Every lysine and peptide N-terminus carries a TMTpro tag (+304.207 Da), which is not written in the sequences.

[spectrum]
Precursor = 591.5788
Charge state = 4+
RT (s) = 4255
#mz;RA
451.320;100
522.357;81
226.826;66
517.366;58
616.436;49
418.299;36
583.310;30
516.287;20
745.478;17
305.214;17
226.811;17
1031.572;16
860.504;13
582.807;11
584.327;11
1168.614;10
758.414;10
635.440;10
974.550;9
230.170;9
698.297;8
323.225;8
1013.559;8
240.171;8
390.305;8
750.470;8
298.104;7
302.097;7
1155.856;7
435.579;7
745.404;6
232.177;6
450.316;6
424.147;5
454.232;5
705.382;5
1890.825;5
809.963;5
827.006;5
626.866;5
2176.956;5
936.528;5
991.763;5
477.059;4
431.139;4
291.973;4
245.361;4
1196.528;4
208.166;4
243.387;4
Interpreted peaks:
451.320: y1 +K
522.357: y2 +A
635.440: y3 +L
750.470: y4 +D
936.528: y6 +GE
418.299: b1 +I
517.366: b2 +V
616.436: b3 +V
745.478: b4 +E
860.504: b5 +D
974.550: b6 +N
1031.572: b7 +G
1013.559: b7-H2O
1168.614: b9-NH3
390.305: a1
302.097: int. GED
431.139: int. EGED
454.232: int. PGIEG
305.214: tag ion
Leading candidate: IVVEDNGPGIEGEDLAK - confident, 99%
Modified residues: only the fixed ones; Elemental formula: C91[13C]14H173N21[15N]4O35; Monoisotopic mass: 2362.2877 Da; Share of listed intensity explained: 60%; Backbone bonds with an ion: 12 of 16; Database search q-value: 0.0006; Taxon: Bdellovibrio bacteriovorus; Order not shown by the fragments: P8-E11, G12-E13

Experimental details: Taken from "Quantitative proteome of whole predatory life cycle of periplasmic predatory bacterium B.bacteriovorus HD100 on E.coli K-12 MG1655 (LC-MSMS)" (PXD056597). The sample comes from Bdellovibrio bacteriovorus HD100. Sample details: strain: HD100 and K-12 MG1655; material: cell pellet; genotype: wild type; medium: Ca/HEPES buffer. Digestion protease: trypsin. Source instrument: Orbitrap Fusion Lumos.